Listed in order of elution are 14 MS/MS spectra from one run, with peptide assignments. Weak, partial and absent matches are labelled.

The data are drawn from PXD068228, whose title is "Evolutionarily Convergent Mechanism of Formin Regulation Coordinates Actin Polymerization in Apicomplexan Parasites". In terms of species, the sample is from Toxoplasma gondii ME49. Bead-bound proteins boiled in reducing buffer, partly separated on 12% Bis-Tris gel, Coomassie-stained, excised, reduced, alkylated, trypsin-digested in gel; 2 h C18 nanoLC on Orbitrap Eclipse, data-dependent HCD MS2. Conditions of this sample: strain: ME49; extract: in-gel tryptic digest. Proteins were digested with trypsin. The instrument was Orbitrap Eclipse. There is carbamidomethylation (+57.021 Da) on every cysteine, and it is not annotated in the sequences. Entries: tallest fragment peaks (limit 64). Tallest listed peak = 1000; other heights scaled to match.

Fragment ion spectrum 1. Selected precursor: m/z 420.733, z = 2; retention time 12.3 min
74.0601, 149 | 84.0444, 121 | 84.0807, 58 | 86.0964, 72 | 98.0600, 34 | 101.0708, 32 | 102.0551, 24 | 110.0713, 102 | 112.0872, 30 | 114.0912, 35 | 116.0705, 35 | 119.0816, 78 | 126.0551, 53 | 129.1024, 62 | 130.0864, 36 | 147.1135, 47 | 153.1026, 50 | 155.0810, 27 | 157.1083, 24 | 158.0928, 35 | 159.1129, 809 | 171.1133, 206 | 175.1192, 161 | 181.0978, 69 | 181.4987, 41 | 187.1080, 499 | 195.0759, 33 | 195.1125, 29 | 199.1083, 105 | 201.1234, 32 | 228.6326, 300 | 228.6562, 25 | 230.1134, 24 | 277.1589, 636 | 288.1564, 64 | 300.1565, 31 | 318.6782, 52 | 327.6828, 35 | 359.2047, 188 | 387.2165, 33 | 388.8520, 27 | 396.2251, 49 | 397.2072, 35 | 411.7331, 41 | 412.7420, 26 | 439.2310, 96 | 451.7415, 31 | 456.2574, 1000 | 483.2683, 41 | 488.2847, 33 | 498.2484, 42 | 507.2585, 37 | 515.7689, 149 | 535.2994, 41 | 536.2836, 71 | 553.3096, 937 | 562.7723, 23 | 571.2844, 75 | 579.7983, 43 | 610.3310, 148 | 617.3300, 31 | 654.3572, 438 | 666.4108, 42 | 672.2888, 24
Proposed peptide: SVTPPPSR 98%
PTMs: none
Backbone bonds with an ion: 5 of 7
Fragment ions: y4 (456.2574), y5 (553.3096), a2 (159.1129), y5^2 (277.1589), b2 (187.1080), y6 (654.3572), y4^2 (228.6326), internal TP-CO (171.1133), y3 (359.2047), y1 (175.1192), imm T (74.0601), internal TP (199.1083), y4-NH3 (439.2310), y5-NH3 (536.2836), internal TP-H2O (181.0978), b3 (288.1564), y6-H2O^2 (318.6782), y5-H2O (535.2994), y1-NH3 (158.0928), y6^2 (327.6828), internal VT (201.1234), imm R-NH3 (112.0872), internal PP (195.1125), y1-H2O (157.1083)

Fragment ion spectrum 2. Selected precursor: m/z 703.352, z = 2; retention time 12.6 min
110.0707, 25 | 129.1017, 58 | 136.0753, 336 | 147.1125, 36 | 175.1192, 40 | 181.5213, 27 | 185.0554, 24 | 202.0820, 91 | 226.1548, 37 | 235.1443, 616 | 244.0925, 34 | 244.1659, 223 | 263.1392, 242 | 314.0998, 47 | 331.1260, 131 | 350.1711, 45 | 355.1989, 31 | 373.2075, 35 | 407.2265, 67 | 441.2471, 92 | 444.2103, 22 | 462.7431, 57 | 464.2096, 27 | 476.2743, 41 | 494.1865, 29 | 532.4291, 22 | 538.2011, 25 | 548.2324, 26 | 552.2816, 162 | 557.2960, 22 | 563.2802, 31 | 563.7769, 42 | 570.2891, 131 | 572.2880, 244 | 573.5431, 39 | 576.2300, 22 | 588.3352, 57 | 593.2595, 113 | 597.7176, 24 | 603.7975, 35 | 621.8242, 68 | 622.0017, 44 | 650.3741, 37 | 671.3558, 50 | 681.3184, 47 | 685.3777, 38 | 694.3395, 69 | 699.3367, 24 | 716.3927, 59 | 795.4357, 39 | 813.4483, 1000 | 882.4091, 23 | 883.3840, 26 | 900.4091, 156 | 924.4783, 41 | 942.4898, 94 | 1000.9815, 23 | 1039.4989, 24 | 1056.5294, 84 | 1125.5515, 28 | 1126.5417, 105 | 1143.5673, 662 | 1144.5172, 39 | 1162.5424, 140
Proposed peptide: YVSNEPGASKEPK 99%
PTMs: none
Backbone bonds with an ion: 10 of 12
Fragment ions: y8 (813.4483), y11 (1143.5673), a2 (235.1443), imm Y (136.0753), y11^2 (572.2880), b2 (263.1392), y2 (244.1659), b11 (1162.5424), internal PGASKE (570.2891), internal SNE (331.1260), b5 (593.2595), y11-NH3 (1126.5417), y9 (942.4898), internal PGASK (441.2471), internal SN (202.0820), y10 (1056.5294), precursor-H2O^2 (694.3395), y12^2 (621.8242), y8^2 (407.2265), y7 (716.3927), y1-H2O (129.1017), y5 (588.3352), y9-H2O^2 (462.7431), b3 (350.1711), y11-NH3^2 (563.7769), y9-H2O (924.4783), b11-H2O (1144.5172), y8-H2O (795.4357), y2-H2O (226.1548), y1 (147.1125), y3 (373.2075), internal NE (244.0925), y3-H2O (355.1989), y11-H2O^2 (563.2802), y11-H2O (1125.5515), b4 (464.2096), y10-NH3 (1039.4989), b5-NH3 (576.2300)

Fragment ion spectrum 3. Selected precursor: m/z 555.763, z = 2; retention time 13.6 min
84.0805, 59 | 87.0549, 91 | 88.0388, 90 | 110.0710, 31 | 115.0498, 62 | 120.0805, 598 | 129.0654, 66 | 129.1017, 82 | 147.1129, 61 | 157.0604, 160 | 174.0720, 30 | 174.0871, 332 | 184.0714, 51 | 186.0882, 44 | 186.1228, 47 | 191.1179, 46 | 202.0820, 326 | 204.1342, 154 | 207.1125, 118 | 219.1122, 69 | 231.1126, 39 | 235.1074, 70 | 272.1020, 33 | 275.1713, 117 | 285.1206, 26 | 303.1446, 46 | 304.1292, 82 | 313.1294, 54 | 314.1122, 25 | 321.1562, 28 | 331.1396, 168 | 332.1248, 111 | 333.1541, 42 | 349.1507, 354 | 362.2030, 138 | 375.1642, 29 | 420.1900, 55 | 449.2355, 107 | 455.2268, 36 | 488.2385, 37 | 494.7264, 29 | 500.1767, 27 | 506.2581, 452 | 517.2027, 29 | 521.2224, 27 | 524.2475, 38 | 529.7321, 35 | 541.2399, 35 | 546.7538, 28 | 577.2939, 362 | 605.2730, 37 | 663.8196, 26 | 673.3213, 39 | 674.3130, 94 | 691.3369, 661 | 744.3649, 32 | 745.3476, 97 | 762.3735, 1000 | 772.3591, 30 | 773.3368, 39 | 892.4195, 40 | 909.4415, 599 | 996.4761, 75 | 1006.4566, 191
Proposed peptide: NSFANAGSSAGK 99%
PTMs: none
Backbone bonds with an ion: 11 of 11
Fragment ions: y9 (762.3735), y8 (691.3369), y10 (909.4415), imm F (120.0805), y6 (506.2581), y7 (577.2939), b3 (349.1507), a2 (174.0871), b2 (202.0820), b3-H2O (331.1396), y2 (204.1342), y4 (362.2030), internal SF-CO (207.1125), y3 (275.1713), b3-NH3 (332.1248), y5 (449.2355), y9-NH3 (745.3476), y8-NH3 (674.3130), a1 (87.0549), y1-H2O (129.1017), y11 (996.4761), internal SF (235.1074), internal FA (219.1122), internal AG (129.0654), y1 (147.1129), imm K-NH3 (84.0805), b4 (420.1900), b2-H2O (184.0714), y2-H2O (186.1228), internal FA-CO (191.1179), internal AN (186.0882), internal FAN (333.1541), y10-NH3 (892.4195), y8-H2O (673.3213), b6 (605.2730), y10^2 (455.2268), y9-H2O (744.3649), b5-NH3 (517.2027), precursor-H2O^2 (546.7538), a3 (321.1562)

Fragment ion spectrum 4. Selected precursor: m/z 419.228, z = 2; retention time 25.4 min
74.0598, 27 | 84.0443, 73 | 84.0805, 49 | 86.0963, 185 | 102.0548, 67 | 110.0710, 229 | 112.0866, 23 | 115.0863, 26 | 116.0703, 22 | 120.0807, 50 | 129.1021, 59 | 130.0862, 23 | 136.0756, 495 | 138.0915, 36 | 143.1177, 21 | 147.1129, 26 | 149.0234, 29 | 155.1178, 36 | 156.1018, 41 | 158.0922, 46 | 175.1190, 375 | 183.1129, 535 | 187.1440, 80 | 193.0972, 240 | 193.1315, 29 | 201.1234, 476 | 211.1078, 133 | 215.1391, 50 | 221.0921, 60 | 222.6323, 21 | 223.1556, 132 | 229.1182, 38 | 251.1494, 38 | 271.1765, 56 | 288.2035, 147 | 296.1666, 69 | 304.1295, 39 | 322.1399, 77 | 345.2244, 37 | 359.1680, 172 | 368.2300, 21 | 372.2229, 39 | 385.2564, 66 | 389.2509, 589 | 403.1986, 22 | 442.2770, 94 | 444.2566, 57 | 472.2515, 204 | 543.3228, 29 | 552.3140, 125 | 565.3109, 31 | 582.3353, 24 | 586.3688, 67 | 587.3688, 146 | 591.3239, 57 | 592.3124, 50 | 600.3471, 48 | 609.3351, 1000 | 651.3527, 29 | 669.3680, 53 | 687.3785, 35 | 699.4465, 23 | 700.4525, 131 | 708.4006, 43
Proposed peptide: EVGYTIR 99%
PTMs: none
Backbone bonds with an ion: 6 of 6
Fragment ions: y5 (609.3351), y3 (389.2509), imm Y (136.0756), a2 (201.1234), y1 (175.1190), internal GY-CO (193.0972), imm L/I (86.0963), y2 (288.2035), b2-H2O (211.1078), y4 (552.3140), internal TI-CO (187.1440), internal GYT (322.1399), imm E-H2O (84.0443), y5-H2O^2 (296.1666), a1 (102.0548), internal GY (221.0921), y5-H2O (591.3239), y2-NH3 (271.1765), internal TI (215.1391), y5-NH3 (592.3124), y1-NH3 (158.0922), y6 (708.4006), internal GYT-H2O (304.1295), y3-NH3 (372.2229), b2 (229.1182), imm T (74.0598), imm R-NH3 (112.0866)
Likely interfering peptide: SRDLPSGTGPLR, charge 3, m/z 419.23; its peaks: b3 (359.1680), y3 (385.2564), y4 (442.2770), b4 (472.2515), y5 (543.3228), y6 (600.3471), y7 (687.3785)

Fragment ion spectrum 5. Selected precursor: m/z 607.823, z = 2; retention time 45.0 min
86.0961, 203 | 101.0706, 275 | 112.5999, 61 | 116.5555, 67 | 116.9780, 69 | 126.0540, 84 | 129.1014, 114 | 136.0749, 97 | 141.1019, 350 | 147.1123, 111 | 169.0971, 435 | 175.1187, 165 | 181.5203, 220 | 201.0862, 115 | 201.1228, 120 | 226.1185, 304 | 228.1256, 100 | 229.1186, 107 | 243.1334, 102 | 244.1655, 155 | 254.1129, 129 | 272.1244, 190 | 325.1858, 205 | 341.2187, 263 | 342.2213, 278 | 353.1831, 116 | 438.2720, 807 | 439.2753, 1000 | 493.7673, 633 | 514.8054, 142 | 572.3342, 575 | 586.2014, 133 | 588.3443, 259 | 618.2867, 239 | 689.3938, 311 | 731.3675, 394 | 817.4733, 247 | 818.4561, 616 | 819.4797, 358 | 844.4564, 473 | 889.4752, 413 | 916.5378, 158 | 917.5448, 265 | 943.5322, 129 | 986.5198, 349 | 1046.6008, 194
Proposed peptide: IDPAETGGVLSR 90%
PTMs: none
Backbone bonds with an ion: 5 of 11
Fragment ions: y10^2 (493.7673), y9 (889.4752), y10 (986.5198), y7 (689.3938), y6 (588.3443), imm L/I (86.0961), y1 (175.1187), a2 (201.1228), b2 (229.1186)

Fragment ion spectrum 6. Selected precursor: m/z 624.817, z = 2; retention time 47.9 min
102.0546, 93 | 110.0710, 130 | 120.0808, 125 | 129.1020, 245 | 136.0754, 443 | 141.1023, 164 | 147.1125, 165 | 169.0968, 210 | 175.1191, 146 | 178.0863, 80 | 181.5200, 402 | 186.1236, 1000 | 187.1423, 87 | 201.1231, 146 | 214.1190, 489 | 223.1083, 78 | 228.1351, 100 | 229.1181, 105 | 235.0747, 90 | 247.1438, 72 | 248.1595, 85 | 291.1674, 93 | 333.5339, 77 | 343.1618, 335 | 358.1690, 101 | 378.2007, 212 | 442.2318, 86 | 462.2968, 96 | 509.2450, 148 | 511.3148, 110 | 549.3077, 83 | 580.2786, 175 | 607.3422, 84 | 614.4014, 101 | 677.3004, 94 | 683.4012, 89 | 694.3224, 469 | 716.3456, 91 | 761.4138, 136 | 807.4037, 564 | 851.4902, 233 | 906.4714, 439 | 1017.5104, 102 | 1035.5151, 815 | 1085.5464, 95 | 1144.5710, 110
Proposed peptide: NVEVLNAMSGSK 99%
PTMs: none
Backbone bonds with an ion: 9 of 11
Fragment ions: a2 (186.1236), y10 (1035.5151), y8 (807.4037), b2 (214.1190), y7 (694.3224), y9 (906.4714), b3 (343.1618), y1-H2O (129.1020), y4 (378.2007), y6 (580.2786), y1 (147.1125), y5 (509.2450), internal VE-CO (201.1231), internal VE (229.1181), y10-H2O (1017.5104), internal LN (228.1351), y7-NH3 (677.3004), imm E (102.0546), y3 (291.1674), b4 (442.2318)

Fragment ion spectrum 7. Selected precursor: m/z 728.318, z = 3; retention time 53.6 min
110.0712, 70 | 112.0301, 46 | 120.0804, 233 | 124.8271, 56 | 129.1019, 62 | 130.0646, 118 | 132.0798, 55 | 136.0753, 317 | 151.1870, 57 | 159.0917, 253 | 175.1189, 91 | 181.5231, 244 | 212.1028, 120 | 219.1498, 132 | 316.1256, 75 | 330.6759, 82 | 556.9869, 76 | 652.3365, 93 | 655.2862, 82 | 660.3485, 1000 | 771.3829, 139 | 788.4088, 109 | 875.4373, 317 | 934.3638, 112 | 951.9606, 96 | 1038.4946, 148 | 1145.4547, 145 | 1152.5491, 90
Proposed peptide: VFCTHCEPNYSQPWTTR 90%
PTMs: only the fixed ones
Backbone bonds with an ion: 7 of 16
Fragment ions: y5 (660.3485), imm Y (136.0753), y7 (875.4373), imm W (159.0917), imm F (120.0804), y8 (1038.4946), b9 (1145.4547), y6-NH3 (771.3829), a2 (219.1498), internal PN (212.1028), b7 (934.3638), y6 (788.4088), y1 (175.1189), y9 (1152.5491), y5^2 (330.6759), imm H (110.0712)

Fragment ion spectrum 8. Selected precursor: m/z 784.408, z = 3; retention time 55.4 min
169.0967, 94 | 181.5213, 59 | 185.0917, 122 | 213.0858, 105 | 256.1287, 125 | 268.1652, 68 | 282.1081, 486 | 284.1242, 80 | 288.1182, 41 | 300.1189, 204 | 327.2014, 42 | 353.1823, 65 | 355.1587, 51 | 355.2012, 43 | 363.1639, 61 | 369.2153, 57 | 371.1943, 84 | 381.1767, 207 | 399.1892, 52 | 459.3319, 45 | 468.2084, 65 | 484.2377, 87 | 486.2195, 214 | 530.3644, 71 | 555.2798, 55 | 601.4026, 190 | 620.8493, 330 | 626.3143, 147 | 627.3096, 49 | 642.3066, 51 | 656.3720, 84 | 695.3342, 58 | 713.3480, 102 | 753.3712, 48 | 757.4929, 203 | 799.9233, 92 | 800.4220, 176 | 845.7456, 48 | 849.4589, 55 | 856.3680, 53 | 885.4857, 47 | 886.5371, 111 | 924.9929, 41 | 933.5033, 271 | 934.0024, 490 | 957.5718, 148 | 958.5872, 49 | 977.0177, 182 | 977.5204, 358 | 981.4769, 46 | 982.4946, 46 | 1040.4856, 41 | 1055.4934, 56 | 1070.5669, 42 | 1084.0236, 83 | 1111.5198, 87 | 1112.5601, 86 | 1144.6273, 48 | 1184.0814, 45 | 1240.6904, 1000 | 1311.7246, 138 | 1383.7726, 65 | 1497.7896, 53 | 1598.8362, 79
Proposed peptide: ISTNSWGYTTPSEGLRLAIER 60%
Fragment ions: y11 (1240.6904), y11^2 (620.8493), b5-NH3 (486.2195), internal PSEGL (484.2377), b10 (1111.5198), b4-NH3 (399.1892), y16^2 (924.9929)

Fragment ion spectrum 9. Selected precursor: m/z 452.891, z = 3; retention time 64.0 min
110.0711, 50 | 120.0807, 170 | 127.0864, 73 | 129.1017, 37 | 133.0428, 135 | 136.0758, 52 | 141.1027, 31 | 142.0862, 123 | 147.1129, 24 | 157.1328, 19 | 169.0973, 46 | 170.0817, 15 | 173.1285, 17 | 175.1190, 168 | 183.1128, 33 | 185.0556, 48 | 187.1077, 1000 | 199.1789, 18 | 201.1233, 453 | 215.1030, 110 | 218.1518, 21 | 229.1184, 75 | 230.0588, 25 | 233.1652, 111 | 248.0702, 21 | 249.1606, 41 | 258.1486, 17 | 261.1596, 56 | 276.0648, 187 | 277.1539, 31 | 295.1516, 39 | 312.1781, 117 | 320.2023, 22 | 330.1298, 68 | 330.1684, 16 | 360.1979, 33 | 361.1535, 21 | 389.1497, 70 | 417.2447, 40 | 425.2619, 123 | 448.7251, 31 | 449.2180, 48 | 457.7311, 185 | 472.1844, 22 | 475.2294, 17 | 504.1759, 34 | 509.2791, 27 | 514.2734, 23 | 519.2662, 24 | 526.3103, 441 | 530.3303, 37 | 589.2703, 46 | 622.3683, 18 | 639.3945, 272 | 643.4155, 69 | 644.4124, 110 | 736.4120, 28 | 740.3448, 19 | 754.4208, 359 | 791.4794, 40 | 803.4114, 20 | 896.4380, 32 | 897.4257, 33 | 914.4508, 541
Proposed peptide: DVDICDITLHR 99%
PTMs: only the fixed ones
Backbone bonds with an ion: 9 of 10
Fragment ions: a2 (187.1077), y7 (914.4508), internal DI-CO (201.1233), y4 (526.3103), y6 (754.4208), y5 (639.3945), internal CD (276.0648), y7^2 (457.7311), y1 (175.1190), imm C(cam) (133.0428), y3 (425.2619), y2 (312.1781), b2 (215.1030), internal DI (229.1184), internal DIC (389.1497), b3 (330.1298), imm H (110.0711), y7-NH3^2 (449.2180), y2-NH3 (295.1516), internal DICD (504.1759), y7-NH3 (897.4257), y7-H2O (896.4380), y7-H2O^2 (448.7251), y6-H2O (736.4120), y4-NH3 (509.2791), y8^2 (514.2734), y5^2 (320.2023), internal CD-CO (248.0702), y5-NH3 (622.3683), internal DIT (330.1684)

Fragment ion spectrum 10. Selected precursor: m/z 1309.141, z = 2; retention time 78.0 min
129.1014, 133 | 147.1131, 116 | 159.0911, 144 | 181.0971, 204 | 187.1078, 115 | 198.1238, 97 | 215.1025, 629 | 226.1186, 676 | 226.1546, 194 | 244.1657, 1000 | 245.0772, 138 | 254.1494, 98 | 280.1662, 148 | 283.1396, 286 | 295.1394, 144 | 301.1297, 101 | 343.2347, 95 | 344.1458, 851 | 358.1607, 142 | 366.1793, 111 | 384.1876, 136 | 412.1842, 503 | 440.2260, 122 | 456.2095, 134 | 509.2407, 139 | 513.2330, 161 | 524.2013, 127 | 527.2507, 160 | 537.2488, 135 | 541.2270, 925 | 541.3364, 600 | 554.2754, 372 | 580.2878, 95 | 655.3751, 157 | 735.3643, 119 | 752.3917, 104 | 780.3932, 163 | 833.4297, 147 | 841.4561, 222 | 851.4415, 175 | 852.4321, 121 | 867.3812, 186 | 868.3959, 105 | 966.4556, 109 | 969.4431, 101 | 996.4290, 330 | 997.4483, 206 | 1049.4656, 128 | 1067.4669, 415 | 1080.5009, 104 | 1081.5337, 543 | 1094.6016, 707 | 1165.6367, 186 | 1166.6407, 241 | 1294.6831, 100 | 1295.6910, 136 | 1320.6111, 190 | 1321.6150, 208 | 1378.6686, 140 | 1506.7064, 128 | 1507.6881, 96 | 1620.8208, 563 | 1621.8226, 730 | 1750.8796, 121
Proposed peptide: VDEIPQGEEPTGAEAPGVWNPTVPK 99%
PTMs: none
Backbone bonds with an ion: 13 of 24
Fragment ions: y2 (244.1657), internal PQGEE (541.2270), b3 (344.1458), y10 (1094.6016), internal APG (226.1186), b2 (215.1025), y5 (541.3364), internal PQGE (412.1842), internal PGVWN (554.2754), internal PQG (283.1396), y11+i (1166.6407), y7 (841.4561), b9 (997.4483), y2-H2O (226.1546), y11 (1165.6367), y6 (655.3751), imm W (159.0911), internal DEI (358.1607), y12+i (1295.6910), internal PTGAE (456.2095), y1-H2O (129.1014), internal PGVW (440.2260), y1 (147.1131), a2 (187.1078), b8 (868.3959), y12 (1294.6831), internal PGV (254.1494), y3 (343.2347)

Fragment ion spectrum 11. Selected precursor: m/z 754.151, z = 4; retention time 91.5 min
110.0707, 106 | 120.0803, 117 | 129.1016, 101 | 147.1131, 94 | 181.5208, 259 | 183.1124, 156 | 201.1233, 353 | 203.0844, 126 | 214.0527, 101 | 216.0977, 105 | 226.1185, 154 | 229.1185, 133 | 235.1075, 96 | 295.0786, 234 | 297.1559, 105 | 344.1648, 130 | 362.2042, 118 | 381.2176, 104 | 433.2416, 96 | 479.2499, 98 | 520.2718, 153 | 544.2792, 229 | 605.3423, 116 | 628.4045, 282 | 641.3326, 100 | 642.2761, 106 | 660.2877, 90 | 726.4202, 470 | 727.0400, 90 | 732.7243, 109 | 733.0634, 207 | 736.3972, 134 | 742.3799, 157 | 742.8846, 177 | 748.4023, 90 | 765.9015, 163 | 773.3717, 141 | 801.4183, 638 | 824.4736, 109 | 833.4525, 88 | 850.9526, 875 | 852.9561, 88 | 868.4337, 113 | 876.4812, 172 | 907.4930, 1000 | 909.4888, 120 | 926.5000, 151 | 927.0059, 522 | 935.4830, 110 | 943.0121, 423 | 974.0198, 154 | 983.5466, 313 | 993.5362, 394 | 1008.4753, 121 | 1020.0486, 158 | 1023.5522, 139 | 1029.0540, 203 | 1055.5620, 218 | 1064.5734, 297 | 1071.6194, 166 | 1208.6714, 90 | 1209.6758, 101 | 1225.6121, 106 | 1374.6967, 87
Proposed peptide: EVSTQDLLAATALVARPQVDTSNLSASQK 99%
PTMs: none
Backbone bonds with an ion: 17 of 28
Fragment ions: y17^2 (907.4930), y16^2 (850.9526), y15^2 (801.4183), y18^2 (943.0121), y19^2 (993.5362), a2 (201.1233), y21^2 (1064.5734), y21-H2O^2 (1055.5620), y20^2 (1029.0540), y14^2 (765.9015), y20-H2O^2 (1020.0486), internal PQ (226.1185), y5 (520.2718), b7 (773.3717), b2 (229.1185), y3 (362.2042), y9 (935.4830), b6-H2O (642.2761), internal SQ (216.0977), y1-H2O (129.1016), y4 (433.2416), y1 (147.1131), b6 (660.2877), y13 (1374.6967)

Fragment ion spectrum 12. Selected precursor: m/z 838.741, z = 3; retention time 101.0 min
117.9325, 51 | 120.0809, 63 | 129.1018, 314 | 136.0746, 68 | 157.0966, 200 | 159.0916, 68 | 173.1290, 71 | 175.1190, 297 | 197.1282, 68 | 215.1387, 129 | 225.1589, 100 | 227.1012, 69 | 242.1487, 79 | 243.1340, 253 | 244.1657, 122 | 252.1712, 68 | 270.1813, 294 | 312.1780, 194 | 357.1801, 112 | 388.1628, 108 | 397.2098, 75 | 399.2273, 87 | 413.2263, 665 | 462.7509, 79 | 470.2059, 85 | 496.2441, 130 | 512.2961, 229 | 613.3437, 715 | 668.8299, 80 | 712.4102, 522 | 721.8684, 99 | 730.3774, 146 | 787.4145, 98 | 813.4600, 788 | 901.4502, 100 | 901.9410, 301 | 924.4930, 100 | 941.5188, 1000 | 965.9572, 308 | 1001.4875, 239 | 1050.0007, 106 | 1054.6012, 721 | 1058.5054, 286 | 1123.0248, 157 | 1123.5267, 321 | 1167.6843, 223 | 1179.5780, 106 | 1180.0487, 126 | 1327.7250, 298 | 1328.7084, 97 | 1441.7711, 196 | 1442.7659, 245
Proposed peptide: GVLENAEDNMNCLLQTVTVTHR 99%
PTMs: only the fixed ones
Backbone bonds with an ion: 18 of 21
Fragment ions: y8 (941.5188), y7 (813.4600), y9 (1054.6012), y5 (613.3437), y3 (413.2263), y6 (712.4102), y19^2+i (1123.5267), a2 (129.1018), y16^2 (965.9572), y11 (1327.7250), y1 (175.1190), b3 (270.1813), y18^2 (1058.5054), internal LE (243.1340), y12+i (1442.7659), y17^2 (1001.4875), y4 (512.2961), y10 (1167.6843), b2 (157.0966), y12 (1441.7711), y2 (312.1780), y19^2 (1123.0248), b5-NH3 (496.2441), internal LE-CO (215.1387), internal LEN (357.1801), internal NCL (388.1628), y18-NH3^2 (1050.0007), y20^2 (1179.5780), y8-NH3 (924.4930), y15^2 (901.4502), b4 (399.2273), y8-NH3^2 (462.7509), internal LQ (242.1487), b3-H2O (252.1712)

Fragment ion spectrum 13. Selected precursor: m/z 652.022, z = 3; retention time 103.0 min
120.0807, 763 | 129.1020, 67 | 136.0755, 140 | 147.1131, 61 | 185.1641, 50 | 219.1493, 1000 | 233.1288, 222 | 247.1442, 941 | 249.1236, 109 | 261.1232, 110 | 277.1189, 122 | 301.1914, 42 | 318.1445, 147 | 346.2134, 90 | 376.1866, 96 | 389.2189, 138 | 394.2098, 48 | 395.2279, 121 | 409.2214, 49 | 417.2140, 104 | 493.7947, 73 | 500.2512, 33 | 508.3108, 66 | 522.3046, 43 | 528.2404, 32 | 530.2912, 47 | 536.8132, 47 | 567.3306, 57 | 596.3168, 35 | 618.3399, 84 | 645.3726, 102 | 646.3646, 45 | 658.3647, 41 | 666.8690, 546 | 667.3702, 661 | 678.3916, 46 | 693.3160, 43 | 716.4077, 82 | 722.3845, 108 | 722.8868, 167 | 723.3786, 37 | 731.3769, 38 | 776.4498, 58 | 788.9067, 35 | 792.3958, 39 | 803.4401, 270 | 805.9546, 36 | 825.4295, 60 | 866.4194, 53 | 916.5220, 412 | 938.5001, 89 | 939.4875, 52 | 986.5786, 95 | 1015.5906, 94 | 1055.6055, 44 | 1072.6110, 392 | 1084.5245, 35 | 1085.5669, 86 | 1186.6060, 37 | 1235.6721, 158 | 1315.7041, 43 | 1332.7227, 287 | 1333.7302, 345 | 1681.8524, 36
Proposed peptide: VFVFEPYGVLSAHIFTK 99%
PTMs: none
Backbone bonds with an ion: 13 of 16
Fragment ions: a2 (219.1493), b2 (247.1442), imm F (120.0807), y12^2+i (667.3702), y12^2 (666.8690), y8 (916.5220), y10 (1072.6110), y12+i (1333.7302), y12 (1332.7227), y7 (803.4401), internal PY-CO (233.1288), y13-H2O^2+i (722.8868), y11 (1235.6721), internal PYG (318.1445), imm Y (136.0755), internal FE (277.1189), y3 (395.2279), internal PY (261.1232), internal FT (249.1236), y13-H2O^2 (722.3845), internal PYGV (417.2140), y5 (645.3726), internal VFE (376.1866), y9 (1015.5906), b3 (346.2134), y11^2 (618.3399), y6 (716.4077), y1-H2O (129.1020), y4 (508.3108), y1 (147.1131), internal LSAH (409.2214), internal FVF (394.2098), y10^2 (536.8132), y12-NH3 (1315.7041)

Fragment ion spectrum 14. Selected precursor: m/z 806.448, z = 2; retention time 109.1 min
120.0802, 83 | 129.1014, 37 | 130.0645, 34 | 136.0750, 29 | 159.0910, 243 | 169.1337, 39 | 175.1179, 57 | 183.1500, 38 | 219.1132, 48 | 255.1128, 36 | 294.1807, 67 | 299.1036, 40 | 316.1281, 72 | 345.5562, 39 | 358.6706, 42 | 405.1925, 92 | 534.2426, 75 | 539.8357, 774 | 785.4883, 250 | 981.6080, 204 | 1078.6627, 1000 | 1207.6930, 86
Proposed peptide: AFWEPPVPLSLSLR 90%
PTMs: none
Backbone bonds with an ion: 6 of 13
Fragment ions: y10 (1078.6627), y10^2 (539.8357), y7 (785.4883), imm W (159.0910), y9 (981.6080), b3 (405.1925), imm F (120.0802), internal WE (316.1281), internal PPV (294.1807), y1 (175.1179), b2 (219.1132)